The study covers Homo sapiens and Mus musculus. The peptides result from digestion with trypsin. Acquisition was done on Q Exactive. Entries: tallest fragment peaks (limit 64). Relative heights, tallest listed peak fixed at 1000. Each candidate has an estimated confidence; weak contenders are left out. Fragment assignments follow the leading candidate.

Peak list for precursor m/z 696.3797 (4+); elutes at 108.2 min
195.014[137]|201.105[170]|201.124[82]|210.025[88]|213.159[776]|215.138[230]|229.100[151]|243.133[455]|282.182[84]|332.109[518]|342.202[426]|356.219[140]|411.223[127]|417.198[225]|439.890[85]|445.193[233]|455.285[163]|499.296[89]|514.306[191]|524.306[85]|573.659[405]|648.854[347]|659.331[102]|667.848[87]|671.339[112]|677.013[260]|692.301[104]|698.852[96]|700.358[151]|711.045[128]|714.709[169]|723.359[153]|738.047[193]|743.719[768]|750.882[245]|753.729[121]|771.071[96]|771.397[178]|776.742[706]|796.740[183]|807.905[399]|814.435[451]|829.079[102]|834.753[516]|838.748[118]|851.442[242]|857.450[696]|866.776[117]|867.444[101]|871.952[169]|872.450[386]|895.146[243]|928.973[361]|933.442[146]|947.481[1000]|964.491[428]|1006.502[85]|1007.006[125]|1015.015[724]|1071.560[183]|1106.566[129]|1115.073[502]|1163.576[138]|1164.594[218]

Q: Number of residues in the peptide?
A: 27 residues.

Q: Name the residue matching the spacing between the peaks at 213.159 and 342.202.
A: The spacing of 129.043 matches glutamate (E), whose residue mass is 129.043.

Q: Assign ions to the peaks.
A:
ion	m/z
y5	499.30
y10^2	514.31
y13^2	648.85
y14^2	700.36
y15^2	750.88
y16^2	807.91
y17^2	871.95
y18^2	928.97
y19^2	964.49
y20^2	1015.02
y20^3	677.01
y21^2	1071.56
y21^3	714.71
y22^2	1115.07
y22^3	743.72
y23^3	776.74
y24^3	814.44
y25^3	857.45
y26^3	895.15
b2	213.16
b3	342.20
b4	455.29
y20-NH3^2	1006.50
y22-NH3^2	1106.57
SI internal	201.12
IT internal	215.14
LE internal	243.13
LEL internal	356.22
y20-NH3^2 iso1	1007.01

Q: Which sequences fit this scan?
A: VLELVSITANKNTCPGDRSAITPGGLR
How sure: 0.99
Next best: none close